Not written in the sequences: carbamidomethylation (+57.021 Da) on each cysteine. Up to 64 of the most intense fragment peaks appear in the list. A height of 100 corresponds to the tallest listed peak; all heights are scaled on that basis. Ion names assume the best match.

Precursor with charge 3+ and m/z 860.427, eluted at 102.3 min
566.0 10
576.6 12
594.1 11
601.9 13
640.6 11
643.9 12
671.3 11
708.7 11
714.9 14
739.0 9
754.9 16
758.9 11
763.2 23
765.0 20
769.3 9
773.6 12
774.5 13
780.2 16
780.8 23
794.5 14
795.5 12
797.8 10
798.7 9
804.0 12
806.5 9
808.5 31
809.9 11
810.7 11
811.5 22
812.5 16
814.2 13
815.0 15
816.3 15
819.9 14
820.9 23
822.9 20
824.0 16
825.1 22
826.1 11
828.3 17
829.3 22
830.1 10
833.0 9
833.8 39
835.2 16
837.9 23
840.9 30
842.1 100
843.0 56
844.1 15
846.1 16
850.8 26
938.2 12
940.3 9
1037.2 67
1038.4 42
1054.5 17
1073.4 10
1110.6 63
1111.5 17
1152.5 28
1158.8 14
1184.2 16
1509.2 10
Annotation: y8 940.3 | y9 1037.2 | y11++ 640.6 | y14++ 810.7 | y20++ 1110.6 | b8 828.3 | y7-H2O 835.2 | b10-H2O 1054.5 | y10 or b21++ 1152.5 | y9 isotope 1038.4
Peptide matches:
- VFLPGNSLMINLQDPSFDDLSEK, probability 0.90
Mods: none
Elemental formula: C115H179N27O38S
Intensity explained: 22%
Cleavages seen: 6 of 22
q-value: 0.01
Residues the ladder does not order: V1-L3, P4-L8, I10-L12, Q13-D14, S16-K23

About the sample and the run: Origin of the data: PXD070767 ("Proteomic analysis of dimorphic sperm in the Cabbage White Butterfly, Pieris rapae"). The sample derives from Pieris rapae rapae. Sample details: health: wild-caught adult male. The proteins underwent trypsin digestion. How were the spectra acquired? On Orbitrap Fusion Lumos, using CID. Fragment tolerance: 0.5 m/z.